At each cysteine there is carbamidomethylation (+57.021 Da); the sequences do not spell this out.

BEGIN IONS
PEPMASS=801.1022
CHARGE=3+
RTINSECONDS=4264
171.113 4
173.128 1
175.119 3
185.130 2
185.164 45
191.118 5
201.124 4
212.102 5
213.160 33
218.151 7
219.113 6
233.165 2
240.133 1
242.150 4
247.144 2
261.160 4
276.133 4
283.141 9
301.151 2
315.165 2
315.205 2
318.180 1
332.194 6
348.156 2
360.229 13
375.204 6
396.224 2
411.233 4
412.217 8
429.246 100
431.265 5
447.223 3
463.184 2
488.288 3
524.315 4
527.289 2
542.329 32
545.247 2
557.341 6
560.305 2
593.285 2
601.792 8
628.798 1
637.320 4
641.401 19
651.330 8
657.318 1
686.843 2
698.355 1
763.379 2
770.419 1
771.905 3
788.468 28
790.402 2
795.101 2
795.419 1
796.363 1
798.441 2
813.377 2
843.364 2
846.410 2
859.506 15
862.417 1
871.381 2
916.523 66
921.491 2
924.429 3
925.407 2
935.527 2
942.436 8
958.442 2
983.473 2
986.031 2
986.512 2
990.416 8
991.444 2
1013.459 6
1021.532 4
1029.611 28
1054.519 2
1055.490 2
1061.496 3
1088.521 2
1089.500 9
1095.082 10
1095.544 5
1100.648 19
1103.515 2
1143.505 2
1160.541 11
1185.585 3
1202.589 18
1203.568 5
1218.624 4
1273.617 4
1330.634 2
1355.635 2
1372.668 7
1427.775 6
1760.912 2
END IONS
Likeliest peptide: VIFAEDGNKGGNVALGAFVLPNAK (confidence 0.99)
Elemental formula: C109H173N29O32
Monoisotopic mass: 2400.2801 Da
Intensity explained: 81%
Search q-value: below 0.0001
Source protein: Endonuclease (SMACR_00121, A0A8S8ZVN5)
Position in protein: 256-279
Measured neutral mass: 2400.285 Da
Order not fixed by the main ion series: V1-I2, D6-N8, A23-K24
Interpreted peaks: 171.11 is int VA, 185.13 is int AL, 185.16 is a2, 191.12 is int FA-CO, 201.12 is y2-NH3, 212.10 is int PN, 213.16 is b2, 218.15 is y2, 219.11 is int FA, 233.17 is int IF-CO, 242.15 is int ALG, 247.14 is int FV, 261.16 is int IF, 276.13 is int GAF, 283.14 is int PNA, 315.17 is y3-NH3, 318.18 is int AFV, 332.19 is y3, 348.16 is int FAE, 360.23 is b3, 375.20 is int GAFV, 396.22 is int LPNA, 411.23 is y4-H2O, 412.22 is y4-NH3, 429.25 is y4, 431.27 is b4, 463.18 is int FAED, 542.33 is y5, 560.31 is b5, 593.29 is b12-NH3++, 601.79 is b12++, 641.40 is y6, 651.33 is b13++, 657.32 is b6-H2O, 686.84 is b14++, 763.38 is b16-NH3++, 771.91 is b16++, 788.47 is y7, 795.10 is parent-H2O+++, 795.42 is parent-NH3+++, 846.41 is b8, 859.51 is y8, 916.52 is y9, 921.49 is y19++, 986.03 is y20++, 1021.53 is y21++, 1029.61 is y10, 1088.52 is b11, 1095.08 is y22++, 1100.65 is y11, 1202.59 is b12, 1355.64 is b14-NH3, 1372.67 is b14, 1427.78 is y15, 1760.91 is b18

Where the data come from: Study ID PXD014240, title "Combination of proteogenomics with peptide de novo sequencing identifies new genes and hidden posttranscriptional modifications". In terms of species, the sample is from Sordaria macrospora. The sample: strain: R19027 (wild type); genotype: wild type; genome: PRJNA391581; material: mycelium; time: 7 days; medium: BMM liquid medium; method: trypsin digestion, pH 8. The peptides result from digestion with trypsin.